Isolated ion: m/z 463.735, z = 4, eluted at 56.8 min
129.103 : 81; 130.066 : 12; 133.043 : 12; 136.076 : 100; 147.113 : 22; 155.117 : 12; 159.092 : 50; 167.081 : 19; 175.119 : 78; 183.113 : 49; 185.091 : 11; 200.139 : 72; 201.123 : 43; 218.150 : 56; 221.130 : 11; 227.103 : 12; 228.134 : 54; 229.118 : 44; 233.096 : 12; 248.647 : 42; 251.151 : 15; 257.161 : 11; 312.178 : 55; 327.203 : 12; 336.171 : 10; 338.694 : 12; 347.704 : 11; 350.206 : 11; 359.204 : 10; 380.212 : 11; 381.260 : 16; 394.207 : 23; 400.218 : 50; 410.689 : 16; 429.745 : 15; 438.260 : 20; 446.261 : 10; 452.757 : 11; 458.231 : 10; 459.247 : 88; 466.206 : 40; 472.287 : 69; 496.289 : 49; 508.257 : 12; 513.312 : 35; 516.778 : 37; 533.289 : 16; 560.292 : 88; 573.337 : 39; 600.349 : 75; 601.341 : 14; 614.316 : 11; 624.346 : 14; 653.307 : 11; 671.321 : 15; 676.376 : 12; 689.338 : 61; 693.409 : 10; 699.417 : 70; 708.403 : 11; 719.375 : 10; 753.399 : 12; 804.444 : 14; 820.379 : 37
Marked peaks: [(175.119, "y1+"), (312.178, "y2+"), (459.247, "y3+"), (560.292, "y4+"), (689.338, "y5+"), (820.379, "y6+"), (410.689, "y6++"), (513.312, "b4+"), (257.161, "b4++"), (676.376, "b5+"), (338.694, "b5++"), (804.444, "b6+"), (516.778, "b8++"), (671.321, "y5-H2O+"), (336.171, "y5-H2O++"), (466.206, "y7-H2O++"), (381.260, "b3-NH3+"), (496.289, "b4-NH3+"), (248.647, "b4-NH3++"), (394.207, "b6-NH3++"), (200.139, "QV-CO internal"), (201.123, "LD-CO internal"), (228.134, "QV internal"), (229.118, "LD internal"), (136.076, "Imm-Y")]
Top hit: KRLDYQVEMETFHR
How sure: confident
Also possible: none
PTMs: none
Calculated monoisotopic mass: 1850.9098 Da
Explained intensity: 53%
Cleavages seen: 9 of 13
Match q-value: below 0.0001
Source protein: ATP synthase subunit b (NEMVEDRAFT_v1g203782, A7RXX3)
Residues: 187-200
Neutral mass: 1850.911 Da
Order not shown by the fragments: K1-D4, V7-E8

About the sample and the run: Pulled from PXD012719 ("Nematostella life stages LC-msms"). organism=Nematostella vectensis. Proteolytic enzyme: trypsin. The spectra come from Q Exactive, and fragmentation was by HCD.